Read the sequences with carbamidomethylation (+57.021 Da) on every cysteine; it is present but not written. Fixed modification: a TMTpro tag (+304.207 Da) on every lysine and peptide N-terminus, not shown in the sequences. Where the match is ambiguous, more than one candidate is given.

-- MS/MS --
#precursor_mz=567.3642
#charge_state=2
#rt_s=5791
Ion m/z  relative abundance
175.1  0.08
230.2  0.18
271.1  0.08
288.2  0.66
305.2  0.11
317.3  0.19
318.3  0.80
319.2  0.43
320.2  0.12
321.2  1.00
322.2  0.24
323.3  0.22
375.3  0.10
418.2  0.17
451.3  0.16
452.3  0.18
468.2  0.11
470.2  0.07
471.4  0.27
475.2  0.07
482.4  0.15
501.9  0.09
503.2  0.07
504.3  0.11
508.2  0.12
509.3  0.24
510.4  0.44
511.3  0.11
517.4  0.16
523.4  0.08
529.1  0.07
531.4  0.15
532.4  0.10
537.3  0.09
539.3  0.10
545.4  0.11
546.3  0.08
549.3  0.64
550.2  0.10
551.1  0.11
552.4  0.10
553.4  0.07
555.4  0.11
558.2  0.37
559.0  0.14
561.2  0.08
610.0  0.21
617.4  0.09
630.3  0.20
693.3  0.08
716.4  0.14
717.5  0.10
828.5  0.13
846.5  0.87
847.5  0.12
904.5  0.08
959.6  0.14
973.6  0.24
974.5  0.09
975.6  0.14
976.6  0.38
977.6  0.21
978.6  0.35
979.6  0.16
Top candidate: LVISELR [0.50]; alternatively LVLSELR [0.50]
The sequence fits with Ile and with Leu.
Measured neutral mass: 1132.714 Da
Marked peaks, taking the likeliest candidate:
175.1  y1 +R
288.2  y2 +L
504.3  y4 +SE
617.4  y5 +I
716.4  y6 +V
418.2  b1 +L
517.4  b2 +V
630.3  b3 +I
846.5  b5 +SE
959.6  b6 +L
271.1  y2-17
828.5  b5-18
558.2  prec-18^2
847.5  b5 isotope

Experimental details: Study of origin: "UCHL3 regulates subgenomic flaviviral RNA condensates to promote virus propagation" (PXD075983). The sample was taken from Homo sapiens. Enzymatic digestion was performed using trypsin. Mass spectrometer: Q Exactive HF. Fragmentation method: CID. The fragment scans are low resolution (about ±0.5 m/z).